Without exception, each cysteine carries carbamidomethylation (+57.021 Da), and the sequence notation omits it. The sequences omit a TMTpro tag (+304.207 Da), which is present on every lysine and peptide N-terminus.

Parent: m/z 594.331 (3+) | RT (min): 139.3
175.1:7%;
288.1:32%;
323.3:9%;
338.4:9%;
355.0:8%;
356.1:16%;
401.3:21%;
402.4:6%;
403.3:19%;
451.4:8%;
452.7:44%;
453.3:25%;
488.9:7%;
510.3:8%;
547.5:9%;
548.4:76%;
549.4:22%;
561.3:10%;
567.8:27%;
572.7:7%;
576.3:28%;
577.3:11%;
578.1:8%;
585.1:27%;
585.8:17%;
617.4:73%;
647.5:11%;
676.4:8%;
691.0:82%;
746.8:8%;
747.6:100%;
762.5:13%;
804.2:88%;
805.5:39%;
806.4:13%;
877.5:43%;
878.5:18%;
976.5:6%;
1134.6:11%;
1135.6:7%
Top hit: LEEEVDDVFLIR
Probability correct: 99%
Lower-ranked matches: none in contention
PTMs: only the fixed ones
Chemical formula: C74[13C]7H130N16[15N]2O26
Theoretical neutral mass: 1779.9579 Da
Bonds covered: 10 of 11
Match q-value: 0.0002
From protein: G-rich sequence factor 1 (GRSF1, Q12849)
Taxon: Homo sapiens
Stretches of unproven order: L1-E2
Identified fragments: y1 175.1, y2 288.1, y3 401.3, y4 548.4, y5 647.5, y6 762.5, y7 877.5, y8 976.5, y8++ 488.9, b2 547.5, b3 676.4, b4++ 403.3, b6++ 510.3, b7 1134.6, b7++ 567.8, b8++ 617.4, b9++ 691.0, b10++ 747.6, b11++ 804.2, y3 isotope 402.4, y4 isotope 549.4, y7 isotope 878.5, b7 isotope 1135.6

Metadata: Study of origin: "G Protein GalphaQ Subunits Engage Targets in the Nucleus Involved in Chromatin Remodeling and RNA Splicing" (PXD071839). Biological source: Homo sapiens. The sample: strain: HEK293A; material: cells; extract: streptavidin pulldown of biotinylated proteins; multiplexed conditions: Galphaq(Q209L)-TurboID, Galphaq(wild type)-TurboID, TurboID-CaaX control. Digestion of the proteins employed trypsin. Mass spectrometer: Orbitrap Fusion. Fragmentation method: CID. Fragment tolerance: 0.5 m/z.